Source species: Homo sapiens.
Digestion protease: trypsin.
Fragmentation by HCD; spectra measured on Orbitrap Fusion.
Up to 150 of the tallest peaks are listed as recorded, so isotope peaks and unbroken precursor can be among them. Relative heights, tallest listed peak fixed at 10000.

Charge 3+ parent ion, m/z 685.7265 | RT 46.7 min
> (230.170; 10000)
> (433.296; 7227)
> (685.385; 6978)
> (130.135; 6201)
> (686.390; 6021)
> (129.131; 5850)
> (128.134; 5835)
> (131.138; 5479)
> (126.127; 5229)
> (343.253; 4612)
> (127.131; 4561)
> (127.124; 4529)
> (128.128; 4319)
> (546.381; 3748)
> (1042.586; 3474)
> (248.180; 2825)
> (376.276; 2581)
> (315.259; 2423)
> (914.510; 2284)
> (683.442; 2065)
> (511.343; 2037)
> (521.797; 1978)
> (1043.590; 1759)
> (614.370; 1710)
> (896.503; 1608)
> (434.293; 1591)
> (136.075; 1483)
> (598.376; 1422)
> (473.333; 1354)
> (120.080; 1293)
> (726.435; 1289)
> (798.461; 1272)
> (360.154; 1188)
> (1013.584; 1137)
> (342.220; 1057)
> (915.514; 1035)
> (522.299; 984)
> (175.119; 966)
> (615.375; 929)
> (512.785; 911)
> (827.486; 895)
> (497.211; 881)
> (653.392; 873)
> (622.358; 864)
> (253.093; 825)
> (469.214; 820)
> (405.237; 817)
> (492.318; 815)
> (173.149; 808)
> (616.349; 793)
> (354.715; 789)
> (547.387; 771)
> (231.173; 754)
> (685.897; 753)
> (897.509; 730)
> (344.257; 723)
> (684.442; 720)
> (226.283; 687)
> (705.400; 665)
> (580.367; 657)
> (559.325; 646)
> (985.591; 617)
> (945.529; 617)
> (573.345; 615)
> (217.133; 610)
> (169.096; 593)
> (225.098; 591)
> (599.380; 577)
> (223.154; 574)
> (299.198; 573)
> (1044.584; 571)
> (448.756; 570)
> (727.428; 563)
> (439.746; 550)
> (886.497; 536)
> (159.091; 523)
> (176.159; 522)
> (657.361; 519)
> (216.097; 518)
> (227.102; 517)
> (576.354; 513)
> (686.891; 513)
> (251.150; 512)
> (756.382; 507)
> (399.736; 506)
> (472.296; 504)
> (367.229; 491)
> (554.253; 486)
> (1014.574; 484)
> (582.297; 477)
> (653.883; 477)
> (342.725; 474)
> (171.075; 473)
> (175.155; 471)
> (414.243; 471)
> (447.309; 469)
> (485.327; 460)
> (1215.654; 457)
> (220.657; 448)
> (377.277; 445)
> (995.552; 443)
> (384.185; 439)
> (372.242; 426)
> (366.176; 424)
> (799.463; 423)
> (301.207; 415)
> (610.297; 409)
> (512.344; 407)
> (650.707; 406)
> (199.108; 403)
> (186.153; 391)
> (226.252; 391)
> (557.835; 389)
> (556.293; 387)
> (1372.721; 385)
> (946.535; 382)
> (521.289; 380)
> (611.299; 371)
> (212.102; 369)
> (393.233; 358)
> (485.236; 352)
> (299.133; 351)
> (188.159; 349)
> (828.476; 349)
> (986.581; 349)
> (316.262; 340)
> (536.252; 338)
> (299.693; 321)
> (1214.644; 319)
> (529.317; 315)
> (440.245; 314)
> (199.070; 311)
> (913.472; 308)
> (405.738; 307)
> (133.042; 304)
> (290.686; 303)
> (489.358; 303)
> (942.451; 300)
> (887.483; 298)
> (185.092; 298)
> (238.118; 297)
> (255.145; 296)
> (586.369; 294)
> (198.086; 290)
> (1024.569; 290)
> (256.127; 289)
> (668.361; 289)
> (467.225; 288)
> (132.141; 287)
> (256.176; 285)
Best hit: (tmt)-IPASQTSVPFDHLGK(tmt) [99%]
PTMs: a TMT 6/10/11-plex tag on the N-terminus and a TMT 6/10/11-plex tag on K15
Chemical formula: C88[13C]8H153N21[15N]2O26
Mass error: +0.5 ppm
Bonds covered: 13 of 14
Source protein: Casein kinase I isoform epsilon (CSNK1E, P49674)
Taxon: Homo sapiens
Neutral mass: 2054.158 Da
Assignments:
120.080: F immonium
126.127: tag reporter
127.124: tag reporter
127.131: tag reporter
128.128: tag reporter
128.134: tag reporter
129.131: tag reporter
130.135: tag reporter
131.138: tag reporter
132.141: tag reporter M+1
169.096: internal PA
198.086: internal SQ-H2O
216.097: internal SQ
223.154: internal HL-CO
225.098: internal DH-CO
230.170: cleaved tag
231.173: cleaved tag M+1
238.118: internal PAS-H2O
251.150: internal HL
253.093: internal DH
256.127: internal PAS
315.259: a1
316.262: a1 M+1
342.220: y4++
342.725: y4++ M+1
343.253: b1
344.257: b1 M+1
360.154: internal PFD
366.176: internal DHL
376.276: y1
377.277: y1 M+1
384.185: internal PASQ
399.736: y5++
433.296: y2
485.236: internal PASQT
497.211: internal PFDH
511.343: b3
512.344: b3 M+1
512.785: y7-H2O++
521.797: y7++
522.299: y7++ M+1
546.381: y3
547.387: y3 M+1
580.367: b4-H2O
598.376: b4
599.380: b4 M+1
610.297: internal PFDHL
683.442: y4
684.442: y4 M+1
726.435: b5
798.461: y5
799.463: y5 M+1
827.486: b6
896.503: b7-H2O
897.509: b7-H2O M+1
914.510: b7
915.514: b7 M+1
945.529: y6
946.535: y6 M+1
985.591: a8
1013.584: b8
1024.569: y7-H2O
1042.586: y7
1043.590: y7 M+1
1372.721: b11